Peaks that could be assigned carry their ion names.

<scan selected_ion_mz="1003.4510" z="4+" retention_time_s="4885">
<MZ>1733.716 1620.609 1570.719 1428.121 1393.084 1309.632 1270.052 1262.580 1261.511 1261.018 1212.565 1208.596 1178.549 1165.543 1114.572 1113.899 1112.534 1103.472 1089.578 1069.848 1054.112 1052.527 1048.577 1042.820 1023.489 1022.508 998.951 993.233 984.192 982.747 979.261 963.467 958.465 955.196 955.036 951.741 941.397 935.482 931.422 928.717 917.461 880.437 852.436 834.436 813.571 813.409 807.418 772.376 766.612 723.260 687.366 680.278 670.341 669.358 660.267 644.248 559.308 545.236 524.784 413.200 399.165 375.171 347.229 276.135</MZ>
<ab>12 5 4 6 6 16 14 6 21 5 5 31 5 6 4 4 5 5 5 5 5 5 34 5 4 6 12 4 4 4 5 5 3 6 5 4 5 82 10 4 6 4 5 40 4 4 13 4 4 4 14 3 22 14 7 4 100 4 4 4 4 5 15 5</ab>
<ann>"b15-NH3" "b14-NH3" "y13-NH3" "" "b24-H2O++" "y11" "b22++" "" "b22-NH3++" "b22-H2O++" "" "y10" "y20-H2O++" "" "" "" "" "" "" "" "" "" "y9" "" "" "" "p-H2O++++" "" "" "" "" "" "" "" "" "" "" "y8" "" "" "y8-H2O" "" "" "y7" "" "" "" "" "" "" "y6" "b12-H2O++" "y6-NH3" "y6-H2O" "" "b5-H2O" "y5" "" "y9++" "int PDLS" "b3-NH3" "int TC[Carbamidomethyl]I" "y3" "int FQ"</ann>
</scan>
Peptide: QTWMDNMGRAGEMELKPFN[Deamidated]GEDYTC[Carbamidomethyl]ITFQPDLSK
ID confidence: more likely than not, 70%
Not ruled out: QTWMDN[Deamidated]MGRAGEMELKPFNGEDYTC[Carbamidomethyl]ITFQPDLSK (less likely, 5%); QTWMDNMGRAGEMELKPFNGEDYTC[Carbamidomethyl]ITFQPDLSK as its M+1 isotope (less likely, 5%); Q[Deamidated]TWMDNMGRAGEMELKPFNGEDYTC[Carbamidomethyl]ITFQPDLSK (less likely, 5%)
Protein match: DNA topoisomerase 2-alpha (TOP2A, P11388)
Location: 192-225
Organism: Homo sapiens
Measured neutral mass: 4009.775 Da

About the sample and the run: Taxonomy: Homo sapiens. Conditions of this sample: strain: U2OS; treatment: hydroxyurea; time: 24 h; extract: His10-SUMO-2 conjugate purification (denaturing). Proteins were digested with trypsin. Fragmentation was carried out by HCD.